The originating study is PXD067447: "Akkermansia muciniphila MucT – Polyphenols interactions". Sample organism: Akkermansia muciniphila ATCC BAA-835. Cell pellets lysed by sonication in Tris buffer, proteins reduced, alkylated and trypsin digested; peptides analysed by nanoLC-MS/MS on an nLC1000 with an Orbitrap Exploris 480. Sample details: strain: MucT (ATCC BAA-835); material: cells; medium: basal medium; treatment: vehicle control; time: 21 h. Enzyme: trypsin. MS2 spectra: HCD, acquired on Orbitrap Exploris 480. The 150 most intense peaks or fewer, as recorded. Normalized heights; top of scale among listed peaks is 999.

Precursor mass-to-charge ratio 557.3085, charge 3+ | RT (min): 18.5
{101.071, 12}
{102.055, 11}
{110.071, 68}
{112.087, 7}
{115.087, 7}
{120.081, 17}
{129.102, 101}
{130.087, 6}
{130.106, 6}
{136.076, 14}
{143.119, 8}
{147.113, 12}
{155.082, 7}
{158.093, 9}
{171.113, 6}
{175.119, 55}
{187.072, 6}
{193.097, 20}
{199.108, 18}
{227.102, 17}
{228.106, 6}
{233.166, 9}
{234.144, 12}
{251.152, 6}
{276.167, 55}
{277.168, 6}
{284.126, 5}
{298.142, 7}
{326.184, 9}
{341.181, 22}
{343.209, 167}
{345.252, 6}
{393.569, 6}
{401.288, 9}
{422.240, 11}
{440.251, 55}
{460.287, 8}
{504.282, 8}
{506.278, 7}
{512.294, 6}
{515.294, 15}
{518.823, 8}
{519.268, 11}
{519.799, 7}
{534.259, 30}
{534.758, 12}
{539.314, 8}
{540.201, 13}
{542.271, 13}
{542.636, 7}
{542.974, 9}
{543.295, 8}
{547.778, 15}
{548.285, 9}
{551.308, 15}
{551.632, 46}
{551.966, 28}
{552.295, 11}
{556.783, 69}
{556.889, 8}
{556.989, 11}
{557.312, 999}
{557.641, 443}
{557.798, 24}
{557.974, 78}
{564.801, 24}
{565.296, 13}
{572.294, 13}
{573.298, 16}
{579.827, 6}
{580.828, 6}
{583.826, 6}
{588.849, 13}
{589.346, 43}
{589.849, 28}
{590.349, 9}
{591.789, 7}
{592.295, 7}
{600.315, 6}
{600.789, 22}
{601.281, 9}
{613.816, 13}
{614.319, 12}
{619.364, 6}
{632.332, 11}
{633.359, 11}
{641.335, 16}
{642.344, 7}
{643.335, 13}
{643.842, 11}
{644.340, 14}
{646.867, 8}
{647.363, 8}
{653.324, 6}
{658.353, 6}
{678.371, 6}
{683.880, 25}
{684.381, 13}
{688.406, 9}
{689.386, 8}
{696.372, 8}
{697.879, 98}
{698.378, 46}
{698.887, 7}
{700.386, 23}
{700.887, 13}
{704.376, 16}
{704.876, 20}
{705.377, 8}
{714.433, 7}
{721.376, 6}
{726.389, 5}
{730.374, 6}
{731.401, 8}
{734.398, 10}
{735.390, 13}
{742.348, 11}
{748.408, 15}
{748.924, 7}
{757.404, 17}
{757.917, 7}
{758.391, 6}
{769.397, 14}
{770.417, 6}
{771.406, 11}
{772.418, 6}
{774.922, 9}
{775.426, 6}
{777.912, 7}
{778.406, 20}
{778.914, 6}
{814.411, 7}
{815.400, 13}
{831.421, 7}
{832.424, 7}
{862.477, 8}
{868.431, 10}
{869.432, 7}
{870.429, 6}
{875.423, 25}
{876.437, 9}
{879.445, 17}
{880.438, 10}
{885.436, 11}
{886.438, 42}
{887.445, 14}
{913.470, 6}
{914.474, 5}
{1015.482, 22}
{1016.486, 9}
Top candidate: NRLQEQIRQVETR
Estimated probability: 99%
Close rivals: nothing close
Monoisotopic mass: 1668.9020 Da
Precursor mass error: +1.0 ppm
Bonds covered: 9 of 12
Measured neutral mass: 1668.904 Da
Residues the ladder does not order: N1-R2, L3-Q4, I7-R8
Labelled peaks: imm. Q at 101.071 | imm. E at 102.055 | imm. R-NH3 at 112.087 | y(1)-NH3 at 158.093 | y(1) at 175.119 | y(2) at 276.167 | y(2) isotope at 277.168 | y(4) at 504.282 | b(4) at 512.294 | y(8)++ at 515.294 | b(8)++ at 519.799 | p-H2O+++ at 551.308 | p-NH3+++ at 551.632 | p-NH3+++ isotope at 551.966 | p+++ at 557.312 | p+++ isotope at 557.641 | p+++ 2nd isotope at 557.974 | b(9)++ at 583.826 | y(5) at 632.332 | b(10)++ at 633.359 | b(5) at 641.335 | b(5) isotope at 642.344 | b(11)++ at 697.879 | b(11)++ isotope at 698.378 | y(11)++ at 700.386 | y(11)++ isotope at 700.887 | b(12)++ at 748.408 | b(6) at 769.397 | y(6)-NH3 at 771.406